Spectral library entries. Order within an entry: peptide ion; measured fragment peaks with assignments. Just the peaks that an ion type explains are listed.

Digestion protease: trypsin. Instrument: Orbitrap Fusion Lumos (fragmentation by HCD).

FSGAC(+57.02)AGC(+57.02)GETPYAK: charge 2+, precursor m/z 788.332
120.081=53 = imm. F
129.103=22 = y1-H2O
130.087=10 = y1-NH3
133.043=21 = imm. C(cam)
136.076=8 = imm. Y
147.113=19 = y1
204.081=7 = int(AC(+57.02)-CO)
207.113=22 = a2
216.099=7 = int(SGA)
217.098=10 = b2-H2O
218.151=28 = y2
232.076=12 = int(AC(+57.02))
233.128=8 = int(PY-CO)
235.108=14 = b2
261.124=12 = int(PY)
274.120=57 = b3-H2O
289.098=21 = int(GAC(+57.02))
292.130=22 = b3
332.162=9 = int(PYA)
335.173=21 = a4
363.168=18 = b4
376.130=8 = int(SGAC(+57.02))
381.215=10 = y3
478.268=100 = y4
579.315=27 = y5
607.254=7 = y11++
765.380=34 = y7
925.410=18 = y8
982.432=84 = y9
1053.470=52 = y10
1213.500=28 = y11
Est. probability: 0.99